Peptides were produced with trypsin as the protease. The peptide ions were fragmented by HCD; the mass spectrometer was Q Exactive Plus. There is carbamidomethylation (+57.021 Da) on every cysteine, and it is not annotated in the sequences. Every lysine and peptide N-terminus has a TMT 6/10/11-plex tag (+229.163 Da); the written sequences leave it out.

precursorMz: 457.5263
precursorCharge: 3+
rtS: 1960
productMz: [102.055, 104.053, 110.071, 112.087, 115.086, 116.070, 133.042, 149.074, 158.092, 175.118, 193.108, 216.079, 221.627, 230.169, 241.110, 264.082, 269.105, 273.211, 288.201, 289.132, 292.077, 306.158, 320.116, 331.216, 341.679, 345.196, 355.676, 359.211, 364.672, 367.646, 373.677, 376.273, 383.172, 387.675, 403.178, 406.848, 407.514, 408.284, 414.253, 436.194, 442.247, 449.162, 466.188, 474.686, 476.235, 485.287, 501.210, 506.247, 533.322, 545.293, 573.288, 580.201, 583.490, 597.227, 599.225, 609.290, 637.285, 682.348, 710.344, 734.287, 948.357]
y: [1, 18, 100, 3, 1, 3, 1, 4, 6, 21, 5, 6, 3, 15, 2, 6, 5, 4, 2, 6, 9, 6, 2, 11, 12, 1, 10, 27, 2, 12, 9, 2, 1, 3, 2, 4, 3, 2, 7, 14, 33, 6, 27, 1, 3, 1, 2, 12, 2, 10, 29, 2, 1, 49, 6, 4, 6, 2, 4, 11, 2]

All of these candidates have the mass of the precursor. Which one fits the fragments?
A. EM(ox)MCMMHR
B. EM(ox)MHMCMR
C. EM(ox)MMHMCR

Candidate B: EM(ox)MHMCMR. For the b and y ions, the match counts are 6 for A, 10 for B and 7 for C.

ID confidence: 0.98
Assigned peaks:
175.118	y1
306.158	y2
466.188	y3
597.227	y4
734.287	y5
367.646	y5(2+)
359.211	b1
506.247	b2
637.285	b3
387.675	b4(2+)
158.092	y1-17
289.132	y2-17
449.162	y3-17
580.201	y4-17
948.357	y7-64
442.247	b2-64
573.288	b3-64
710.344	b4-64
331.216	a1
609.290	a3
436.194	precursor-64(3+)
241.110	int(MH-28)
264.082	int(MC-28)
269.105	int(MH)
292.077	int(MC)
102.055	imm. E
104.053	imm. M
110.071	imm. H
112.087	imm. R-17
133.042	imm. C(cam)
230.169	cleaved tag